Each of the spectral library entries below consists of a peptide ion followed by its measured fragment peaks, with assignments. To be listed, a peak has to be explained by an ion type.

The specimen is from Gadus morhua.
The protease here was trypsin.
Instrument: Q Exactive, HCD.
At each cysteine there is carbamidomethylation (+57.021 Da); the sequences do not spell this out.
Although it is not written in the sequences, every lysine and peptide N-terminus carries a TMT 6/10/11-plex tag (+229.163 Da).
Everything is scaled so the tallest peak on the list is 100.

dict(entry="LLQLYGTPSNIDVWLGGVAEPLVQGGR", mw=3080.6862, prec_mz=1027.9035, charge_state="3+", mz=np.array([136.076, 159.092, 175.119, 211.144, 228.134, 230.170, 281.124, 289.162, 299.135, 343.254, 412.219, 417.220, 456.338, 527.246, 584.397, 626.315, 697.481, 709.398, 726.426, 855.468, 860.544, 917.566, 926.506, 990.618, 1000.603, 1018.613, 1025.574, 1082.595, 1139.616, 1252.700, 1316.739, 1438.779, 1544.850, 1643.919]), I=np.array([6, 36, 6, 7, 7, 7, 7, 8, 13, 10, 7, 12, 13, 49, 28, 7, 40, 7, 76, 22, 42, 28, 52, 14, 9, 100, 10, 24, 86, 24, 9, 15, 17, 11]), ion=["Imm-Y", "Imm-W", "y1", "PL internal", "NI internal", "whole tag", "PSN-H2O internal", "y3", "PSN internal", "b1", "PSNI internal", "y4", "b2", "PSNID internal", "b3", "PSNIDV internal", "b4", "y7-NH3", "y7", "y8", "b5", "b6", "y9", "a7", "b7-H2O", "b7", "y10", "y11", "y12", "y13", "b10", "y14", "b12", "b13"])
Probability correct: 99%

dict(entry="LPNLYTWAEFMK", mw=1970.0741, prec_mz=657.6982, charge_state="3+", mz=np.array([120.081, 136.076, 159.091, 212.103, 230.170, 260.139, 288.134, 315.259, 325.186, 343.254, 376.275, 507.316, 554.349, 639.438, 654.384, 667.433, 765.416, 783.426, 802.502, 830.496, 854.463, 913.533, 931.544, 1040.543]), I=np.array([42, 52, 100, 7, 46, 9, 8, 11, 7, 40, 86, 64, 52, 22, 50, 77, 8, 45, 10, 38, 30, 40, 47, 7]), ion=["Imm-F", "Imm-Y", "Imm-W", "PN internal", "whole tag", "TW-CO internal", "TW internal", "a1", "PNL internal", "b1", "y1", "y2", "b3", "a4", "y3", "b4", "y4-H2O", "y4", "a5", "b5", "y5", "b6-H2O", "b6", "y6"])
Probability correct: 99%